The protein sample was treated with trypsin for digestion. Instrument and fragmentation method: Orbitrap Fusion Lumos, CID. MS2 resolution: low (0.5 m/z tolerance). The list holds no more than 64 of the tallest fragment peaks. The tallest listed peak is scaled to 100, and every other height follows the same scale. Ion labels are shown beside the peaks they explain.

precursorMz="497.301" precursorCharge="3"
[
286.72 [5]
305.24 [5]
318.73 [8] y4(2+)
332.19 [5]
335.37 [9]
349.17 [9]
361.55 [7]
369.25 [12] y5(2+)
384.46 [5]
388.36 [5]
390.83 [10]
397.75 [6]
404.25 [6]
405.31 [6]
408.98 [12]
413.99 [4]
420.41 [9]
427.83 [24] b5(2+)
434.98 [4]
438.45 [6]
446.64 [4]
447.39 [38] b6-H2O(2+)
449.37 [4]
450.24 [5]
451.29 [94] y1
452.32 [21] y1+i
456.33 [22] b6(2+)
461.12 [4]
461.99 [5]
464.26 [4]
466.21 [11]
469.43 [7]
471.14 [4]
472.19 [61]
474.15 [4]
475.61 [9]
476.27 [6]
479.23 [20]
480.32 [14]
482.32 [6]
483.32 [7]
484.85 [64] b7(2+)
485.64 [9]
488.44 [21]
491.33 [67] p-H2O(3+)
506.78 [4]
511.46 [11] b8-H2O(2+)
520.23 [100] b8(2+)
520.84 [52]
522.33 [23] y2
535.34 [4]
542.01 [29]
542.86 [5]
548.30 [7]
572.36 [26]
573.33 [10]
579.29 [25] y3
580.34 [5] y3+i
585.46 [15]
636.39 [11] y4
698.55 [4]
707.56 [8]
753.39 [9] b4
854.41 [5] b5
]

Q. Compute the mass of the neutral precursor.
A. The expression (m/z − 1.00728) × 3 evaluates to 1488.881 Da.

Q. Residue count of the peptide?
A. The peptide has 9 residues.

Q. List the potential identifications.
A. (tmtpro)-SLTFTGGAK(tmtpro)
Conf.: 99%
Not ruled out: none

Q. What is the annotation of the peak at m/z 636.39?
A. m/z 636.39 is labelled y4, which refers to the last 4 residues (GGAK), charge 1+.